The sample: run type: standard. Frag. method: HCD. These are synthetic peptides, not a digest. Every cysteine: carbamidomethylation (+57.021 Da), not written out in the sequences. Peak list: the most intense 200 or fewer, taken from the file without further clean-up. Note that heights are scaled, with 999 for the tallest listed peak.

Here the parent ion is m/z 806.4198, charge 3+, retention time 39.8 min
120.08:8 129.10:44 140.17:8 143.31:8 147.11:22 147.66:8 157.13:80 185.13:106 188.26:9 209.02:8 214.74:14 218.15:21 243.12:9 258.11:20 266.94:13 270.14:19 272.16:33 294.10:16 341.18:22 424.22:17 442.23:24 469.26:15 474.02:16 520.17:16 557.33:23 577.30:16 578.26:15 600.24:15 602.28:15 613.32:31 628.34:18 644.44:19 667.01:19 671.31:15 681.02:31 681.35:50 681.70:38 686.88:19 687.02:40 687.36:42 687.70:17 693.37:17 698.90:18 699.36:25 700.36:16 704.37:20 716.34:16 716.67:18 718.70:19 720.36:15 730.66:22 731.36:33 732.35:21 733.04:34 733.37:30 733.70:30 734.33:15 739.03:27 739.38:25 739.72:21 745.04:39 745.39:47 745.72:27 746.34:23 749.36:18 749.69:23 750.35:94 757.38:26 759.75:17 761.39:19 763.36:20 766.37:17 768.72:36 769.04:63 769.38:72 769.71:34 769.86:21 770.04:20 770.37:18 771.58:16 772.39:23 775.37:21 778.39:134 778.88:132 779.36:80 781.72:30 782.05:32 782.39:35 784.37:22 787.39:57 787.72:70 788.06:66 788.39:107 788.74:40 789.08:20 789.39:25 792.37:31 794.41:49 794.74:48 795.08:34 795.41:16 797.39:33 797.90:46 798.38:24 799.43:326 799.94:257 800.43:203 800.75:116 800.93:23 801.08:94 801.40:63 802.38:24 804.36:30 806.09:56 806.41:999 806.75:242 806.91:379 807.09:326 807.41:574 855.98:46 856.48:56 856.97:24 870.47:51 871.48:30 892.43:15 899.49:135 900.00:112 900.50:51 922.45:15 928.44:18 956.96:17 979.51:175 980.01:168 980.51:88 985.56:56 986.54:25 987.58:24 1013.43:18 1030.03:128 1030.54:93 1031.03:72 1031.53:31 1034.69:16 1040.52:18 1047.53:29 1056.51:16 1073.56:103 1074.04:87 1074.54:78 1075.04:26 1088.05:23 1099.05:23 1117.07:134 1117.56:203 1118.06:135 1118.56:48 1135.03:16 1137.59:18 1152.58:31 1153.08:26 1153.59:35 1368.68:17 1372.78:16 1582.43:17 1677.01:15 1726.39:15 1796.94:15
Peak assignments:
mz,ion
799.43,y15++
799.94,y15++ isotope
1117.56,y21++ isotope
979.51,y18++
980.01,y18++ isotope
1118.06,y21++ 2nd isotope
899.49,y17++
1117.07,y21++
1030.03,y19++
800.75,precursor-NH3+++
900.00,y17++ isotope
185.13,b2+
1073.56,y20++
801.08,precursor-NH3+++ isotope
1030.54,y19++ isotope
980.51,y18++ 2nd isotope
157.13,a2+
985.56,y9+
856.48,y16++ isotope
900.50,y17++ 2nd isotope
1118.56,y21++ 3rd isotope
855.98,y16++
129.10,y1-H2O+
745.04,y21+++
768.72,y22+++
1153.59,y22++ 2nd isotope
272.16,b3+
1152.58,y22++
1153.08,y22++ isotope
856.97,y16++ 2nd isotope
802.38,b8-H2O+
442.23,b5-H2O+
557.33,y10++
147.11,y1+
341.18,b4-H2O+
218.15,y2+
644.44,y6+
686.88,y13++
Peptide matches:
1. LASSTCSLPQGMAKPEDSLLIAK - near certain, 99%
PTMs: only the fixed ones
Formula: C103H177N27O35S2
Error: +1.4 ppm
Order taken from the database: P9-Q10, G11-A13, P15-D17, S18-I21